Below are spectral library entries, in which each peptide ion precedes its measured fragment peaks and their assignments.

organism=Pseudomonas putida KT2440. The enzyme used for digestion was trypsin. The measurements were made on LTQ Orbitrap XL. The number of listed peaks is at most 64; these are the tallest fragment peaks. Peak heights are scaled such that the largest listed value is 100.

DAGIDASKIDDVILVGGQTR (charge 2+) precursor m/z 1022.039
[244.0917:21] "b3"
[518.2672:100] "y5"
[617.3376:35] "y6"
[730.4185:44] "y7"
[786.4410:5] "y15²⁺"
[843.5046:28] "y8"
[843.9568:5] "y16²⁺"
[871.4497:21] "b9"
[942.5746:29] "y9"
[964.5274:27] "y19²⁺"
[1013.0295:12] "precursor-H2O²⁺"
[1013.5326:26] "precursor-NH3²⁺"
[1014.0208:19]
[1057.5892:20] "y10"
[1101.5114:5] "b11"
[1172.6222:68] "y11"
[1285.7051:70] "y12"
[1413.8035:22] "y13"
[1500.8270:23] "y14"
[1686.9204:12] "y16"
[1687.8683:5]
Posterior probability: 0.99

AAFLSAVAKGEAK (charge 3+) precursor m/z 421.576
[110.0720:4]
[115.0868:55] "a2"
[120.0810:100] "imm F"
[129.1021:11] "y1-H2O"
[143.0814:26] "b2"
[147.1127:6] "y1"
[191.1178:8] "internal-AF-CO"
[218.1501:15] "y2"
[219.1133:4] "internal-AF"
[233.1651:43] "internal-FL-CO"
[258.1422:2] "y5-NH3²⁺"
[261.1599:10] "internal-FL"
[351.7114:3] "y7²⁺"
[404.2102:6] "y4"
[430.7460:34] "y9²⁺"
[487.2869:20] "y10²⁺"
[532.3116:6] "y5"
[560.8240:9] "y11²⁺"
[603.3468:18] "y6"
[702.4085:11] "y7"
[773.4474:7] "y8"
[860.4830:34] "y9"
Posterior probability: 0.99

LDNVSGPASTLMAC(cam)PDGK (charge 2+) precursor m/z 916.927
[186.1231:17] "y2-H2O"
[204.1341:7] "y2"
[229.1172:12] "b2"
[343.1604:71] "b3"
[414.2337:27] "a4"
[416.2130:48] "y4"
[442.2290:11] "b4"
[576.2446:31] "y5"
[647.2817:22] "y6"
[778.3167:18] "y7"
[891.3965:8] "y8"
[992.4470:12] "y9"
[1079.4868:14] "y10"
[1247.5710:52] "y12"
[1304.5967:60] "y13"
[1391.6265:100] "y14"
Posterior probability: 0.99

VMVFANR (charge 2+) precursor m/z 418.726
[67.5362:8]
[70.0659:8]
[72.0816:90] "imm V"
[74.0608:14]
[84.0448:7]
[84.0814:8]
[86.0969:78]
[110.0718:21]
[120.0806:25] "imm F"
[129.1023:45]
[155.1177:64]
[175.1190:30] "y1"
[187.1440:91]
[203.1211:100] "a2"
[231.1166:43] "b2"
[360.1992:4] "y3"
[507.2689:47] "y4"
[606.3335:75] "y5"
[619.3606:3]
[620.3677:13]
[737.3774:12] "y6"
Posterior probability: 0.99

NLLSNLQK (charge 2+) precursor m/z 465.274
[67.8563:8]
[70.0657:5]
[72.0814:18]
[84.0809:1] "imm K-NH3"
[86.0968:62] "imm L/I"
[87.0559:5] "a1"
[88.0398:21]
[129.1023:5] "y1-H2O"
[130.0857:2] "y1-NH3"
[147.1120:10] "y1"
[155.1172:9]
[183.1124:18]
[185.1651:1]
[200.1388:100] "a2"
[228.1335:23] "b2"
[258.1441:4] "y2-NH3"
[275.1695:5] "y2"
[315.1666:9] "internal-LSN"
[341.2175:6] "b3"
[388.2509:3] "y3"
[502.3001:1] "y4"
[589.3298:32] "y5"
[702.4129:49] "y6"
[825.4780:5]
Posterior probability: 0.99